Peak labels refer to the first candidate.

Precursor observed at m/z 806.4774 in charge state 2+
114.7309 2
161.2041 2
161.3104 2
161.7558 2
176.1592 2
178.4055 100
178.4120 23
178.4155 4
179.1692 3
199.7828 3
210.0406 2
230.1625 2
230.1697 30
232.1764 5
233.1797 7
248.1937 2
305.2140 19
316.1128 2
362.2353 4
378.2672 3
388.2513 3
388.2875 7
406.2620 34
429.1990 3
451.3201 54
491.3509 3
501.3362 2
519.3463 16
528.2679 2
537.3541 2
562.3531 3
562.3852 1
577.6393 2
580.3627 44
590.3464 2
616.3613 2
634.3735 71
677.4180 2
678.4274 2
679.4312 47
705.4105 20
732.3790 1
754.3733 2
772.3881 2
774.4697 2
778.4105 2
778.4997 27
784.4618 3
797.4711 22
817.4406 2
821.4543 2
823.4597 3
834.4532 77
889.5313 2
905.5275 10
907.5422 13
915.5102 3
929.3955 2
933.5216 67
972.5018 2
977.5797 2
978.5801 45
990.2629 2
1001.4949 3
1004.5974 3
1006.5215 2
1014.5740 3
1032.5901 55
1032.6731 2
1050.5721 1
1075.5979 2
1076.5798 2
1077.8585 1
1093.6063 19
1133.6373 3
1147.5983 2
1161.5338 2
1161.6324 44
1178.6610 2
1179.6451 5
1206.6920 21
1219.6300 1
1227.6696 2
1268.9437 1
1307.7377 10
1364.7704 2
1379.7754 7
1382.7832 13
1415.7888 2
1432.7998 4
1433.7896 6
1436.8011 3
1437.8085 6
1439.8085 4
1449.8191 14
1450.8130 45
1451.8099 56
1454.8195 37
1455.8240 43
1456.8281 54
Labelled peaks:
m/z 451.3201: y1+ +K(tmtpro)
m/z 580.3627: y2+ +E
m/z 679.4312: y3+ +V
m/z 778.4997: y4+ +V
m/z 907.5422: y5+ +E
m/z 978.5801: y6+ +A
m/z 1093.6063: y7+ +D
m/z 1206.6920: y8+ +L
m/z 406.2620: b1+ +(tmtpro)-T
m/z 519.3463: b2+ +L
m/z 634.3735: b3+ +D
m/z 705.4105: b4+ +A
m/z 834.4532: b5+ +E
m/z 933.5216: b6+ +V
m/z 1032.5901: b7+ +V
m/z 1161.6324: b8+ +E
m/z 562.3531: y2-H2O+
m/z 889.5313: y5-H2O+
m/z 1075.5979: y7-H2O+
m/z 1076.5798: y7-NH3+
m/z 501.3362: b2-H2O+
m/z 616.3613: b3-H2O+
m/z 915.5102: b6-H2O+
m/z 1014.5740: b7-H2O+
m/z 378.2672: a1+
m/z 491.3509: a2+
m/z 677.4180: a4+
m/z 905.5275: a6+
m/z 1004.5974: a7+
m/z 1133.6373: a8+
m/z 797.4711: parent-H2O++
m/z 316.1128: internal DAE
m/z 429.1990: internal LDAE
m/z 305.2140: tag ion
Candidate peptides:
- (tmtpro)-TLDAEVVEK(tmtpro) (confident)
Molecular formula: C59[13C]14H124N12[15N]4O23
Matched intensity: 57%
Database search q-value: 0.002
From protein: Negative elongation factor A (NELFA, Q9H3P2)
Residues: 277-285
Protein's organism: Homo sapiens
Residues whose order the peaks leave open: none

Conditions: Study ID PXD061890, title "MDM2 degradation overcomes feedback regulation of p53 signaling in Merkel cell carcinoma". Sample source (organism): Homo sapiens. The protease used was trypsin. The mass spectrometer used was Orbitrap Fusion Lumos, with HCD as the fragmentation method.